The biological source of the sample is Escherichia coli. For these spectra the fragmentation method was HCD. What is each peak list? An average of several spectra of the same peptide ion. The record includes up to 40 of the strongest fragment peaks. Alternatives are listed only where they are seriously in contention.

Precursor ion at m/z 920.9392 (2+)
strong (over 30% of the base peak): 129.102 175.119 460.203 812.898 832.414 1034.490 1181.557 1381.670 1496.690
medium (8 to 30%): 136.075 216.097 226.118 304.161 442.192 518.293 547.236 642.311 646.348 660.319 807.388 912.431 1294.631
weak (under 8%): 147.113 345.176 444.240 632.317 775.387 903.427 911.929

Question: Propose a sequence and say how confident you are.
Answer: {"TDKDSLFW(ox)GEQTIER": "99%"}

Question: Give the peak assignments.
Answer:
- 175.119: y1
- 304.161: y2
- 345.176: b3
- 442.192: b4-18
- 444.240: int KDSL
- 460.203: b4
- 518.293: y4
- 547.236: b5
- 632.317: a6
- 642.311: b6-18
- 646.348: y5
- 660.319: b6
- 775.387: y6
- 807.388: b7
- 812.898: y13^2+
- 832.414: y7
- 911.929: parent-18^2+
- 912.431: parent-17^2+
- 1034.490: y8
- 1181.557: y9
- 1294.631: y10
- 1381.670: y11
- 1496.690: y12